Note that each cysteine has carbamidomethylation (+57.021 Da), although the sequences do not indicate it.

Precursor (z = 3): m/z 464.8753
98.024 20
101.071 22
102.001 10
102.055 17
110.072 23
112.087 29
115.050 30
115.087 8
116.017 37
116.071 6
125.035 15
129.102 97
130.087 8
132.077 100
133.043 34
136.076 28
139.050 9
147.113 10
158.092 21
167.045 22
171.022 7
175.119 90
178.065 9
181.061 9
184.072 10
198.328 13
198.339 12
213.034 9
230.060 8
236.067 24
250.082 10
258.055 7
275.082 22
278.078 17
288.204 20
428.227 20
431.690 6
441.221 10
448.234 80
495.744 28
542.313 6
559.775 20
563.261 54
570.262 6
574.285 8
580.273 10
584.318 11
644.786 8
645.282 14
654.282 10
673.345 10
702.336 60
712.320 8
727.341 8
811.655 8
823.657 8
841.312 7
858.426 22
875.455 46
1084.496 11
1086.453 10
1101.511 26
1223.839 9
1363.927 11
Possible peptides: {"NCQDGVRDCIR": 0.99}
Modifications: only the fixed ones; Formula: C52H89N21O20S2; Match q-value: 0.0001; Protein match: SmKK7 (G4VTQ0); Stretches of unproven order: N1-C2, G5-R7
Annotated peaks: y1 (175.119), y2 (288.204), y3 (448.234), y4 (563.261), y7 (875.455), y8++ (495.744), y9++ (559.775), b2 (275.082), y1-NH3 (158.092), y5-NH3 (702.336), y7-NH3 (858.426), y9-NH3 (1101.511), b2-NH3 (258.055), int. DGVR (428.227), Imm-Q (101.071), Imm-R-NH3 (112.087), Imm-C(cam) (133.043)

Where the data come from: Sample origin: Schistosoma mansoni. Sample conditions: material: esophageal fragment; time: adult, 45 days after mouse infection. Protein digestion was performed with trypsin.